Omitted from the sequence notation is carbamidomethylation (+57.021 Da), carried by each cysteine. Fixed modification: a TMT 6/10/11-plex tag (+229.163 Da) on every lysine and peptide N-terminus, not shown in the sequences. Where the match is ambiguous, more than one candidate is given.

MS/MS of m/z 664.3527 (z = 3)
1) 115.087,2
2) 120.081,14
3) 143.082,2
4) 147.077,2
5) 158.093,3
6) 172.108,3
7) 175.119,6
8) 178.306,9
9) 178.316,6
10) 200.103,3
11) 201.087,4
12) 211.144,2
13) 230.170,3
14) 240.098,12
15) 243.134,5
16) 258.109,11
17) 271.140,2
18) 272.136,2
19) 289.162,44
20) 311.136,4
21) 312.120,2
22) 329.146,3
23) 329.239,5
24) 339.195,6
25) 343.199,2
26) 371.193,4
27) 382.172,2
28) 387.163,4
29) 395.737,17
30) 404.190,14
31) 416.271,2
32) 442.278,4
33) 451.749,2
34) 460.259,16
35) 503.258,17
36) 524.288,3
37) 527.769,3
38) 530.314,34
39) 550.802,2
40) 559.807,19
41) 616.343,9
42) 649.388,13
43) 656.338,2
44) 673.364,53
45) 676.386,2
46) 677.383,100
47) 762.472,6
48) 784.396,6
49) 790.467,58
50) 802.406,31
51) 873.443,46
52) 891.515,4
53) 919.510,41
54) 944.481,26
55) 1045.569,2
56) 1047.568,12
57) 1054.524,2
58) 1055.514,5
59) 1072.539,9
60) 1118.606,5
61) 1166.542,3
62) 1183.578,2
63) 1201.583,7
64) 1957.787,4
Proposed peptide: VSNFLEQAAEGLVDGGR, high, 99%
Mods: only the fixed ones
Formula: C83[13C]4H140N23[15N]O29
Calculated monoisotopic mass: 1990.0323 Da
Share of listed intensity explained: 86%
Precursor neutral mass: 1990.036 Da
Assigned peaks:
175.119 y1
289.162 y3
404.190 y4
503.258 y5
616.343 y6
673.364 y7
802.406 y8
873.443 y9
944.481 y10
1072.539 y11
1201.583 y12
329.239 b1
416.271 b2
530.314 b3
677.383 b4
790.467 b5
919.510 b6
1047.568 b7
1118.606 b8
158.093 y1-NH3
272.136 y3-NH3
387.163 y4-NH3
656.338 y7-NH3
784.396 y8-H2O
1054.524 y11-H2O
1055.514 y11-NH3
527.769 y11-H2O++
1183.578 y12-H2O
649.388 a4
762.472 a5
891.515 a6
115.087 internal AA-CO
143.082 internal AA
172.108 internal QA-CO
200.103 internal QA
201.087 internal AE
240.098 internal EQ-H2O
243.134 internal LE
258.109 internal EQ
271.140 internal QAA
311.136 internal EQA-H2O
329.146 internal EQA
371.193 internal LEQ
120.081 Imm-F
230.170 tag ion

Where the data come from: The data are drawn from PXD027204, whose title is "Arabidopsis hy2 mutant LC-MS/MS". Sample organism: Arabidopsis thaliana. Experimental condition: strain: Col-4; material: seedlings; genotype: wild type; medium: half-strength Murashige and Skoog, 1% sucrose, agar; fraction: 5. Protease: trypsin. Fragmentation by HCD; spectra measured on Orbitrap Fusion Lumos.